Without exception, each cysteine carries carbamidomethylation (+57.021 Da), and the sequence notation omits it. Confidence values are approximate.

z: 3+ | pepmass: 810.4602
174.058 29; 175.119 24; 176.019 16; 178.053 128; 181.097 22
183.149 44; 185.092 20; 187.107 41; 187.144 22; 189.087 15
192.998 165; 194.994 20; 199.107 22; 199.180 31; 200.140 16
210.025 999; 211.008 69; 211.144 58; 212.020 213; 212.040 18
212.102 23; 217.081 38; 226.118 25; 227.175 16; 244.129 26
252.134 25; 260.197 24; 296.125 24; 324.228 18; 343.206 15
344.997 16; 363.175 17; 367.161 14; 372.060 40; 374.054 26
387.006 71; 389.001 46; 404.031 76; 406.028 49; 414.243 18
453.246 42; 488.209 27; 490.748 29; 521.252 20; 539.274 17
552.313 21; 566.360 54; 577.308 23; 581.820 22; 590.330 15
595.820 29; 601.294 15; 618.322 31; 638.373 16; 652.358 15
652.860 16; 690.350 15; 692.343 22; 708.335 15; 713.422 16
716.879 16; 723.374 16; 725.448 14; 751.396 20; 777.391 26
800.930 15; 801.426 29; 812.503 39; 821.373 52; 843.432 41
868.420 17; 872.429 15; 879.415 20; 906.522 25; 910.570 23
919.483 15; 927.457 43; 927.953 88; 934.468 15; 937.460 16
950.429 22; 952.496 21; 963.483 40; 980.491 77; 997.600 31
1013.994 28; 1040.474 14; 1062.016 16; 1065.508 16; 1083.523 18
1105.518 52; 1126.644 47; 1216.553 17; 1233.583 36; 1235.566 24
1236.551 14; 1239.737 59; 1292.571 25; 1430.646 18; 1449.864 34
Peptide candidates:
1. KDFNLPQHPLIESVPNLQVIK (99%)
Mods: none | Theoretical neutral mass: 2428.3478 Da | Share of listed intensity explained: 17% | Protein: Small ribosomal subunit protein eS10y (RPS10B, Q9FFS8) | Protein positions: 25-45 | Organism: Arabidopsis thaliana
Fragment matches:
| m/z | ion |
|---|---|
| 260.197 | y2 |
| 910.570 | y8 |
| 997.600 | y9 |
| 1126.644 | y10 |
| 1239.737 | y11 |
| 1449.864 | y13 |
| 906.522 | y16^2 |
| 244.129 | b2 |
| 618.322 | b5 |
| 843.432 | b7 |
| 980.491 | b8 |
| 490.748 | b8^2 |
| 539.274 | b9^2 |
| 595.820 | b10^2 |
| 652.358 | b11^2 |
| 716.879 | b12^2 |
| 226.118 | b2-H2O |
| 488.209 | b4-NH3 |
| 601.294 | b5-NH3 |
| 751.396 | b13-H2O^2 |
| 800.930 | b14-H2O^2 |
| 801.426 | b14-NH3^2 |
| 590.330 | a5 |
| 952.496 | a8 |
| 652.860 | b11^2 iso1 |

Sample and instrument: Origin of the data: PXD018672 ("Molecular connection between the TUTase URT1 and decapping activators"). The sample derives from Arabidopsis thaliana. enzyme=trypsin.